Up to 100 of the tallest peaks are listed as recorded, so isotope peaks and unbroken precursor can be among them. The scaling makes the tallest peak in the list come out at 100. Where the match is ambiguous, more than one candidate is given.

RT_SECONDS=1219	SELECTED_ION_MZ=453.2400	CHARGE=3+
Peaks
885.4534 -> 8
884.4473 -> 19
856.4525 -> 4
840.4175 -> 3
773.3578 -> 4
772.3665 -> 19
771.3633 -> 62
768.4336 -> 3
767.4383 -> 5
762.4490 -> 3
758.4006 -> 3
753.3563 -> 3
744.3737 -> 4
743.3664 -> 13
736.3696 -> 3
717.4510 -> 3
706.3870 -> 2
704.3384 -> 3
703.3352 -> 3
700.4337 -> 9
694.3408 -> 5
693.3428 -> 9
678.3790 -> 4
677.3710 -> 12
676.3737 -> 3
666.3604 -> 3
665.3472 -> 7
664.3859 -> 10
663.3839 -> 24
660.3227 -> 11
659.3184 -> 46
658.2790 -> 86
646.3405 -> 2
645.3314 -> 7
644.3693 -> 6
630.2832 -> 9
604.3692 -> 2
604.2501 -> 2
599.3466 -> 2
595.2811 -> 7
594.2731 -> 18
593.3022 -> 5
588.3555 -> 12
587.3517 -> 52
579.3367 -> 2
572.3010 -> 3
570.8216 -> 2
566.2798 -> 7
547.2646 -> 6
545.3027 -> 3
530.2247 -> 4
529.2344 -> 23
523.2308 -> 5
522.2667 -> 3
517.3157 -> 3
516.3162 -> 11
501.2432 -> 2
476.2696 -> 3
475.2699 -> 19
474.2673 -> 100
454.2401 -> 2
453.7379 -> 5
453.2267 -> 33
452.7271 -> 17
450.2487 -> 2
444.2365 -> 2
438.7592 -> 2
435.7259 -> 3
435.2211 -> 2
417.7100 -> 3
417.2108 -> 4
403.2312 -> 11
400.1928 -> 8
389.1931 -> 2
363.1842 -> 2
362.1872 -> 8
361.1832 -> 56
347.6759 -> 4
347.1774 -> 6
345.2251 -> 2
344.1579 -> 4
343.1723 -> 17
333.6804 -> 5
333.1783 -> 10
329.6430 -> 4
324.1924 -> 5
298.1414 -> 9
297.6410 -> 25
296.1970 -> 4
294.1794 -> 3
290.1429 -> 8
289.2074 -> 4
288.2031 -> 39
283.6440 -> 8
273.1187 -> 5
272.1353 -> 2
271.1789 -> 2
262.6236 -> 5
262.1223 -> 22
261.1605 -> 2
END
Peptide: RAN[Deamidated]GEELLLADR 0.98
Mods: deamidation on N3; Chemical formula: C56H96N18O21; Theoretical neutral mass: 1356.6997 Da; Precursor error: -1.2 ppm; Share of listed intensity explained: 52%; Backbone bonds with an ion: 8 of 11; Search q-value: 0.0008; Source protein: Serine/threonine kinase family protein (MXAN_4371, Q1D479); Position in protein: 42-53; Organism: Myxococcus xanthus; Observed mass: 1356.698 Da; Order taken from the database: R1-N3, D11-R12
Assigned peaks:
272.1353,y2-H2O+
273.1187,y2-NH3+
290.1429,y2+
294.1794,y5++
329.6430,b6++
343.1723,b3+
344.1579,y3-NH3+
361.1832,y3+
362.1872,y3+ isotope
400.1928,b4+
474.2673,y4+
475.2699,y4+ isotope
476.2696,y4+ 2nd isotope
501.2432,a5+
529.2344,b5+
587.3517,y5+
588.3555,y5+ isotope
630.2832,a6+
658.2790,b6+
700.4337,y6+
743.3664,a7+
744.3737,a7+ isotope
753.3563,b7-H2O+
771.3633,b7+
772.3665,b7+ isotope
856.4525,a8+
884.4473,b8+
885.4534,b8+ isotope

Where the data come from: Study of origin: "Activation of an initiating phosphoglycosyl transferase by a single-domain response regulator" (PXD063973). The sample was obtained from Myxococcus xanthus DK 1622. The sample was digested using trypsin. Mass spectrometer: Orbitrap Exploris 480. Fragmentation method: HCD.